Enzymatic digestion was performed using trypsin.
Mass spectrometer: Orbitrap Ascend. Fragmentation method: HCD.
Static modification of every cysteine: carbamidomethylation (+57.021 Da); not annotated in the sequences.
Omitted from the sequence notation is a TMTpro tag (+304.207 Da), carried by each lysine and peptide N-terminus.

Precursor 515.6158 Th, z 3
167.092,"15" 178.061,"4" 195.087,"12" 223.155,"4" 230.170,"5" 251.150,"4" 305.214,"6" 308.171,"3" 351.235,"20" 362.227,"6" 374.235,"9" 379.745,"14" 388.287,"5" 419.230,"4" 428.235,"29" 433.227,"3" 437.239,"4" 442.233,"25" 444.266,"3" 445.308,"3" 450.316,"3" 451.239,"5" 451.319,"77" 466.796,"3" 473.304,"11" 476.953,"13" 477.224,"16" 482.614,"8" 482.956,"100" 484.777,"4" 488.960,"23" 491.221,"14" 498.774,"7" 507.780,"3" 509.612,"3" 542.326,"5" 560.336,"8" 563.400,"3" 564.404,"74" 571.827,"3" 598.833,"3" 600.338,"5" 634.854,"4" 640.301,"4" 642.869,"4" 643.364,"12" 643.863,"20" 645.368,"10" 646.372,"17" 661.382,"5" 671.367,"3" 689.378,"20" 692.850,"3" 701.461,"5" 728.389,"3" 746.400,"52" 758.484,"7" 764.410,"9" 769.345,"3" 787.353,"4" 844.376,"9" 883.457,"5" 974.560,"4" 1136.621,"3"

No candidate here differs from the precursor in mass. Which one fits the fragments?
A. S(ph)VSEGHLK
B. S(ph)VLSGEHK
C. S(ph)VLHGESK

Answer: A

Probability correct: 99%
Fragment matches:
- 167.092: internal-GH-CO
- 195.087: internal-GH
- 223.155: internal-HL-CO
- 251.150: internal-HL
- 305.214: tag ion
- 308.171: internal-GHL
- 351.235: y3(2+)
- 379.745: y4(2+)
- 442.233: b6-H3PO4(2+)
- 444.266: y5(2+)
- 451.319: y1
- 473.304: b2-H3PO4
- 482.956: precursor-H3PO4(3+)
- 491.221: b6(2+)
- 498.774: b7-H3PO4(2+)
- 509.612: precursor-H2O(3+)
- 560.336: b3-H3PO4
- 564.404: y2
- 640.301: b3-H2O
- 689.378: b4-H3PO4
- 701.461: y3
- 746.400: b5-H3PO4
- 758.484: y4
- 769.345: b4-H2O
- 787.353: b4
- 844.376: b5
- 883.457: b6-H3PO4
- 974.560: y6